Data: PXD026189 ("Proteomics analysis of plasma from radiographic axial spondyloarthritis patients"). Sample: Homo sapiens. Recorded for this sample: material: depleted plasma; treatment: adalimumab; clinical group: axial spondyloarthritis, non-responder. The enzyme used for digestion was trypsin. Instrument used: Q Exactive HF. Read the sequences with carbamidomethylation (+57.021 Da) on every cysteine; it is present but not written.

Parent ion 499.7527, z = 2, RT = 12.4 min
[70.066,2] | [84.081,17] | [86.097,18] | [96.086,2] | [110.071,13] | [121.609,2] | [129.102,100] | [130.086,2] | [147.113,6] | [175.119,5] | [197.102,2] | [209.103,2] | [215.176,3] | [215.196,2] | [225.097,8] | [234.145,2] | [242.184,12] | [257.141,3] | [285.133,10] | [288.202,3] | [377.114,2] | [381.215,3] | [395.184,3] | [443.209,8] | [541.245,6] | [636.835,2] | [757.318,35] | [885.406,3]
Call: LKSECFSK [confident, 99%]
Formula: C43H71N11O14S | Error: +0.6 ppm | Explained intensity: 78% | Protein match: Attractin (ATRN, O75882) | Protein's organism: Homo sapiens | Precursor neutral mass: 997.491 Da
Peak identities:
y1+ 147.113
y2+ 234.145
y3+ 381.215
y4+ 541.245
y6+ 757.318
y7+ 885.406
y7++ 443.209
b2+ 242.184
y1-H2O+ 129.102
y1-NH3+ 130.086
internal SEC 377.114
K-NH3 immonium 84.081
L/I immonium 86.097